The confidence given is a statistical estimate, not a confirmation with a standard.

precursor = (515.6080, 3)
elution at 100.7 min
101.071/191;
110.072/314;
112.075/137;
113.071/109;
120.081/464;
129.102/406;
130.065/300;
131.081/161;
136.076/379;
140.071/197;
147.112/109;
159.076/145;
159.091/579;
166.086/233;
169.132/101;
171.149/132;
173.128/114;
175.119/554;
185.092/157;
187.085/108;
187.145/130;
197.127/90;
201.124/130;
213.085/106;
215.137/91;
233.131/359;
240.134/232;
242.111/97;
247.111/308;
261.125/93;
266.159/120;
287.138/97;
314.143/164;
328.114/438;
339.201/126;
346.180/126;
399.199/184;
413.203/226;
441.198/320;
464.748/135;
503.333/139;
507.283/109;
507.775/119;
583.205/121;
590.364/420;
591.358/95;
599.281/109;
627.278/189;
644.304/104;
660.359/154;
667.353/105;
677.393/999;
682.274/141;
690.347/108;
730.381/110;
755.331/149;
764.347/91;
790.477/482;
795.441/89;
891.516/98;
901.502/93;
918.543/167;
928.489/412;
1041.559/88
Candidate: PDDIWQLSSSLKR 99%
Modified residues: none; Elemental formula: C68H109N19O22; Calculated monoisotopic mass: 1543.7995 Da; Error: +1.8 ppm; Bond coverage: 9 of 12; From protein: Signal peptidase complex subunit 2 (Spcs2, Q9CYN2); Precursor neutral mass: 1543.802 Da; Specificity: one end was not made by the enzyme
Annotation: 175.119 y1; 503.333 y4; 590.364 y5; 677.393 y6; 339.201 y6^2; 790.477 y7; 918.543 y8; 213.085 b2; 328.114 b3; 441.198 b4; 627.278 b5; 755.331 b6; 660.359 y6-17; 901.502 y8-17; 185.092 a2; 413.203 a4; 599.281 a5; 101.071 imm(Q); 159.091 imm(W)

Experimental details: The material is from Mus musculus. Conditions of this sample: genotype: wild type; material: intestine; extract: integral membrane fraction (carbonate-extracted); time: adult. The enzyme used for digestion was trypsin.